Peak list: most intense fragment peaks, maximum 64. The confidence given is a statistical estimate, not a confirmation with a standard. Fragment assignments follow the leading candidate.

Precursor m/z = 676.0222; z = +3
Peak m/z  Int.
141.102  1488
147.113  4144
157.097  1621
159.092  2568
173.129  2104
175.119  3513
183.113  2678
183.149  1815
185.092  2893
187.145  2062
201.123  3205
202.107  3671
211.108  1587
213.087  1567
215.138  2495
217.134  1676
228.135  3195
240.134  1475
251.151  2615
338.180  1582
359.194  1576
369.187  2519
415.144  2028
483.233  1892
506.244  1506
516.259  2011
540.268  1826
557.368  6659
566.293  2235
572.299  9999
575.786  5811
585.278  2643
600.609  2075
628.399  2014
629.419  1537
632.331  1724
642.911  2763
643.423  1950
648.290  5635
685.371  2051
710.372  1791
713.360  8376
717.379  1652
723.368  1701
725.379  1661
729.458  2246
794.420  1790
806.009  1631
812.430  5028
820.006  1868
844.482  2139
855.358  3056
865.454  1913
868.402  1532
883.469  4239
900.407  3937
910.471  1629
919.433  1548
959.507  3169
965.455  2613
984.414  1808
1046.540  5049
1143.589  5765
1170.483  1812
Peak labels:
- 147.11: y1
- 557.37: y5
- 628.40: y6
- 729.46: y7
- 844.48: y8
- 959.51: y9
- 1046.54: y10
- 1143.59: y11
- 572.30: y11(2+)
- 251.15: b2
- 338.18: b3
- 566.29: b5
- 713.36: b6
- 812.43: b7
- 883.47: b8
- 217.13: b4-18(2+)
- 794.42: b7-18
- 865.45: b8-18
- 685.37: a6
- 157.10: int PS-28
- 173.13: int SI-28
- 183.11: int SI-18
- 185.09: int PS
- 187.15: int LT-28
- 201.12: int SI
- 215.14: int LT
- 415.14: int PSDD
Candidate: LHSIDFVAPSDDTAPLTVK
Assignment confidence: 0.99
Mods: none; Elemental formula: C91H144N22O30; Precursor error: +1.4 ppm; Matched intensity: 52%; Bonds covered: 13 of 18; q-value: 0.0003; Measured neutral mass: 2025.045 Da; Order not shown by the fragments: L1-H2, I4-D5, P15-V18

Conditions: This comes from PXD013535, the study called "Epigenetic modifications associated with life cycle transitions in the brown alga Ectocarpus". The specimen is from Ectocarpus siliculosus. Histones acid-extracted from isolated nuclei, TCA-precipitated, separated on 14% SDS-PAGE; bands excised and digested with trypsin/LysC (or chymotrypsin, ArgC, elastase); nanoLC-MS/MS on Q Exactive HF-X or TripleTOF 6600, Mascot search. Sample details: strain: Ec32; material: histones from isolated nuclei; extract: acid-extracted histones, SDS-PAGE gel band, protease digest. The protease here was trypsin. Which instrument and fragmentation? Q Exactive HF-X and HCD.